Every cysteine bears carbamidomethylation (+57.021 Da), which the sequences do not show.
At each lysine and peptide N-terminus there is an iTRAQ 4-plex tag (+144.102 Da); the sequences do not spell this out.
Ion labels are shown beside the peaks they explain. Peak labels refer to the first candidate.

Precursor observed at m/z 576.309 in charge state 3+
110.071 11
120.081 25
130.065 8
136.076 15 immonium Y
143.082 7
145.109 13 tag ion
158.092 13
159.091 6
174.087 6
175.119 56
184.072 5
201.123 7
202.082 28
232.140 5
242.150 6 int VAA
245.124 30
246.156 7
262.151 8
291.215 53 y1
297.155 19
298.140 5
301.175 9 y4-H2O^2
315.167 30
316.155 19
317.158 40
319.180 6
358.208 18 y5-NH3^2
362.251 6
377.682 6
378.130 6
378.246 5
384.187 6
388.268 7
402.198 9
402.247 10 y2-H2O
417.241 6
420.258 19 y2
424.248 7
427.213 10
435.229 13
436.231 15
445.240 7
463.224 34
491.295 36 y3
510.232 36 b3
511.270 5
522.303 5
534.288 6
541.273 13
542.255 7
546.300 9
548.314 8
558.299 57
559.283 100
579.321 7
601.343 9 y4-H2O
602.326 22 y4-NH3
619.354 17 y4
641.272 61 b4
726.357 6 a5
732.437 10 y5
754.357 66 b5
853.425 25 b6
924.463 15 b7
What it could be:
1. YSDMIVAAIQAEK, probability 0.90
Modified residues: only the fixed ones | Formula: C71[13C]6H127N17[15N]2O23S | Matched intensity: 39% | Bond coverage: 10 of 12 | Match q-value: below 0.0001 | Observed mass: 1725.905 Da | Order taken from the database: Y1-D3

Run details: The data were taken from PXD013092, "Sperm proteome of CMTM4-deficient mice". In terms of species, the sample is from Mus musculus. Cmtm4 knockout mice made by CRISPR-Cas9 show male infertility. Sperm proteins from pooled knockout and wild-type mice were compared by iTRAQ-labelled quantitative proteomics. Recorded for this sample: material: sperm; itraq mix: Cmtm4 knockout and wild type. The peptides come from proteins digested with trypsin. The measurements were made on Q Exactive.